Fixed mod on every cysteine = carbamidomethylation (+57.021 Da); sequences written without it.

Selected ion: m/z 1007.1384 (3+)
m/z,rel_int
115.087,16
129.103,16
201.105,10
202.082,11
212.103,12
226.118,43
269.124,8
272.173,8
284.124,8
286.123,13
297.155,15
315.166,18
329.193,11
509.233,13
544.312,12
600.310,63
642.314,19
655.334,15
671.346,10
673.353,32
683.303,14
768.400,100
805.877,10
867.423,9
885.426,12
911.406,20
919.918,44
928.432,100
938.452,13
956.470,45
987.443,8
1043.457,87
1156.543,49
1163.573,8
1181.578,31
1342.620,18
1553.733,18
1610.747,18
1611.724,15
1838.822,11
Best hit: NSIKTEPDAPQPMGPNWLDCPAPSSGPR
Probability: 99%
Molecular formula: C129H199N37O43S2 | Precursor error: -1.0 ppm | Explained intensity: 87% | Cleavages seen: 17 of 27 | Observed mass: 3018.393 Da
Fragment matches: y8 = 768.40, y9 = 928.43, y10 = 1043.46, y6 = 600.31, y11 = 1156.54, b9 = 956.47, y17^2 = 919.92, internal PQ = 226.12, b6 = 673.35, b11 = 1181.58, y9-NH3 = 911.41, y15 = 1610.75, b3 = 315.17, y12 = 1342.62, b3-H2O = 297.16, internal PDAPQ = 509.23, internal PMG = 286.12, b9-H2O = 938.45, b8 = 885.43, internal PN = 212.10, b5 = 544.31, y17 = 1838.82, b2 = 202.08, y3 = 329.19, y15^2 = 805.88, y7 = 671.35, b8-H2O = 867.42, internal PDA = 284.12, internal GPN = 269.12, b11-H2O = 1163.57, y2 = 272.17

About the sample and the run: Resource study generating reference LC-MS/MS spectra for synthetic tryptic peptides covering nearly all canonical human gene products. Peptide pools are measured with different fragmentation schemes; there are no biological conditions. Conditions of this sample: run type: standard. The fragments were produced by HCD. The peptides are synthetic standards.